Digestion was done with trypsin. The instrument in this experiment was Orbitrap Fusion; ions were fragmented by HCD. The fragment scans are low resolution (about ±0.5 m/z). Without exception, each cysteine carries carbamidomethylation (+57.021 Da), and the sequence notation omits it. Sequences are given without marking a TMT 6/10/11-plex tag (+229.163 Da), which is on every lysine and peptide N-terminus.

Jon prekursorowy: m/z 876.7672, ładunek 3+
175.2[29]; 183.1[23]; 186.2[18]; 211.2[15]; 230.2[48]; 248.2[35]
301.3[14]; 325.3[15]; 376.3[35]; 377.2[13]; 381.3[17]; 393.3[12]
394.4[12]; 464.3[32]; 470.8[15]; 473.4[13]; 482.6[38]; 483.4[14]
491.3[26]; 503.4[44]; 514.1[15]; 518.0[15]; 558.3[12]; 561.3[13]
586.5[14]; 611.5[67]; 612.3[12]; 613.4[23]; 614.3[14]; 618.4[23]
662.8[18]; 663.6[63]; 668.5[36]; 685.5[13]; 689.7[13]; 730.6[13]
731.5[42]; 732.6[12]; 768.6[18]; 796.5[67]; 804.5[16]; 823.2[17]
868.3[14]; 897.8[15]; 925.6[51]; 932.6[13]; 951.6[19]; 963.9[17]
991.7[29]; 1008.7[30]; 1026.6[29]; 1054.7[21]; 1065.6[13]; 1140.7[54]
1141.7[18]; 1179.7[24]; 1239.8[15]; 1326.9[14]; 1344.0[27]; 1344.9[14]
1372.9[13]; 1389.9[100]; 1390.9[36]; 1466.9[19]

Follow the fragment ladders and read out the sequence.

The precursor appears at m/z 876.7672 with charge 3+; its neutral mass is 2627.280 Da.

y ladder from the C-terminus, baseline water + proton = 19.018:
y1 175.2: +156.2 = R
y? 503.4: +328.2 = an unread stretch
y? 618.4: +115.0 = D
y? 804.5: +186.1 = a mass that would fit W, or A + D, or E + G, or S + V
y? 951.6: +147.1 = F
y? 1065.6: +114.0 = N
y? 1179.7: +114.1 = N
y? 1389.9: +210.2 = a mass that would fit L/I + P
Whole peptide (MH+) minus the last y ion: 1238.4 = an unread stretch

b ladder, read from the N-terminal end, beginning with a proton (1.007):
b1 393.3: +392.3 = Y with the terminal +229.16
b2 464.3: +71.0 = A
b3 611.5: +147.2 = F
b4 668.5: +57.0 = G
b5 796.5: +128.0 = Q
b6 925.6: +129.1 = E
b7 1026.6: +101.0 = T
b8 1140.7: +114.1 = N
b9 1239.8: +99.1 = V

These singly charged ions give only part of the sequence: YAFGQETNV[210.2 Da]NNF[186.1 Da]D[328.2 Da]R.

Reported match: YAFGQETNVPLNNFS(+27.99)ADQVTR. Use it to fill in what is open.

PL accounts for the 210.2 gap (calc. 210.137).
S(+27.99)A accounts for the 186.1 gap (calc. 186.064).
QVT accounts for the 328.2 gap (calc. 328.175).
Its calculated mass is 2627.282 Da, and the precursor gives 2627.280.

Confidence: fairly confident
Annotated peaks:
- 175.2: y1
- 393.3: b1
- 464.3: b2
- 503.4: y4
- 611.5: b3
- 612.3: b3 iso1
- 618.4: y5
- 668.5: b4
- 796.5: b5
- 804.5: y7
- 925.6: b6
- 951.6: y8
- 1008.7: b7-18
- 1026.6: b7
- 1054.7: b17-18(2+)
- 1065.6: y9
- 1140.7: b8
- 1141.7: b8 iso1
- 1179.7: y10
- 1239.8: b9
- 1389.9: y12
- 1390.9: y12 iso1